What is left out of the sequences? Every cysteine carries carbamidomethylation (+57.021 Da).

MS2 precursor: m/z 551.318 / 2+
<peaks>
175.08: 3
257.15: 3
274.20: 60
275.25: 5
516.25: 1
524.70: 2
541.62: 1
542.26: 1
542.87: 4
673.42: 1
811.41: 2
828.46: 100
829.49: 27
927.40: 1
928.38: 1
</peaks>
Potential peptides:
#1 RVIACLDVR 90%
Modified residues: only the fixed ones
Calculated mass: 1100.6124 Da
Matched intensity: 91%
Bonds covered: 2 of 8
Residues the ladder does not order: R1-D7
Identified fragments:
<peaks>
175.08: 3 [y1]
257.15: 3 [y2-NH3]
274.20: 60 [y2]
275.25: 5 [?]
516.25: 1 [?]
524.70: 2 [?]
541.62: 1 [?]
542.26: 1 [?]
542.87: 4 [?]
673.42: 1 [?]
811.41: 2 [b7-NH3]
828.46: 100 [b7]
829.49: 27 [b7 13C]
927.40: 1 [?]
928.38: 1 [?]
</peaks>

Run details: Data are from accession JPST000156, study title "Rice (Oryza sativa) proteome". Organism of origin: Oryza sativa. Experimental condition: material: undifferentiated cultured cells; extract: tryptic digest; fraction: IEF fraction 5. The proteins underwent trypsin digestion. The peptides were measured on LTQ Orbitrap. Fragment masses are of low resolution, good to about 0.5 m/z.